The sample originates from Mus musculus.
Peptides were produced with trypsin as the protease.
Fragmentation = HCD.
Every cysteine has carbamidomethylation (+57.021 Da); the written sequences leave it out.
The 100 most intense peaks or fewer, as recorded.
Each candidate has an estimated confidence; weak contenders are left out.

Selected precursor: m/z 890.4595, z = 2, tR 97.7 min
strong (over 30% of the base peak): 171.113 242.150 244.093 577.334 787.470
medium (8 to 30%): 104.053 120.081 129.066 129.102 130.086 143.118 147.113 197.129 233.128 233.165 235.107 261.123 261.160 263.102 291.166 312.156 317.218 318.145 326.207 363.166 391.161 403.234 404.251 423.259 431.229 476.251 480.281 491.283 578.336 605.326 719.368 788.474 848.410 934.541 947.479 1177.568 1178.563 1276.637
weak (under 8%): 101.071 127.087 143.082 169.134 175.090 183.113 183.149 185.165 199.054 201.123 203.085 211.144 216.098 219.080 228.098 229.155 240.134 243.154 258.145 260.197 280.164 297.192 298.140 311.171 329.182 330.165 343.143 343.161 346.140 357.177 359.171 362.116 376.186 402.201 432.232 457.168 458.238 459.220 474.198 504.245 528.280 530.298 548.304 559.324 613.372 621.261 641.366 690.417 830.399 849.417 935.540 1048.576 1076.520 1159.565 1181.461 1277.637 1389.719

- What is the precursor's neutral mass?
  1778.904 Da, i.e. (m/z − 1.00728) × 2.

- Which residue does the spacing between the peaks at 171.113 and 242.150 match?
  They sit 71.037 apart, and that matches alanine (A) (residue mass 71.037).

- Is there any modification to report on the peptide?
  No, nothing to report.

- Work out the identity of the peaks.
  147.113: y1
260.197: y2
317.218: y3
480.281: y4
577.334: y5
690.417: y6
787.470: y7
934.541: y8
1048.576: y9
171.113: b2
242.150: b3
129.102: y1-H2O
130.086: y1-NH3
1389.719: y13-H2O
143.118: a2
143.082: int(AA)
175.090: int(AM-CO)
183.149: int(PL-CO)
203.085: int(AM)
211.144: int(PL)
216.098: int(TN)
219.080: int(MS)
233.128: int(PY-CO)
261.123: int(PY)
318.145: int(PYG)
359.171: int(NFP)
431.229: int(LPYG)
528.280: int(PLPYG)
641.366: int(PLPYGI)
104.053: M immonium
120.081: F immonium
243.154: b3 iso1
432.232: int(LPYG) iso1
578.336: y5 iso1
788.474: y7 iso1
935.540: y8 iso1

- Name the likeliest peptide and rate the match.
  VAAMSGTNNFPLPYGIK
Match confidence: 98%

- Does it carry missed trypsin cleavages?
  No missed cleavages.